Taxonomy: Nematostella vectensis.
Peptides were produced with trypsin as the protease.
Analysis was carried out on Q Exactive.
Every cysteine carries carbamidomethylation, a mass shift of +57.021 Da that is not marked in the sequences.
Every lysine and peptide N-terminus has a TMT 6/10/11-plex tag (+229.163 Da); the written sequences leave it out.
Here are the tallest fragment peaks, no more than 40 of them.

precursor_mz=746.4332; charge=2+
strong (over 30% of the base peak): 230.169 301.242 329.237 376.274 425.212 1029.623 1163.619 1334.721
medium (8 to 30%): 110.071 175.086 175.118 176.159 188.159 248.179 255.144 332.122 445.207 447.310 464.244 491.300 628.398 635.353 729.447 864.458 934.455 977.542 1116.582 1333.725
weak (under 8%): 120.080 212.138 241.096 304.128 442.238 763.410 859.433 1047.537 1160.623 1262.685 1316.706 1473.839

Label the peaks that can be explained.
376.274 y1 +K, 491.300 y2 +D, 635.353 y4 +GS, 763.410 y5 +Q, 864.458 y6 +T, 977.542 y7 +L, 1163.619 y8 +W, 329.237 b1 +V, 628.398 b3 +WL, 729.447 b4 +T, 1116.582 b8, 301.242 a1, 230.169 cleaved tag

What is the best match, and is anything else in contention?
VWLTQGSDK
Reliability: secure, 99%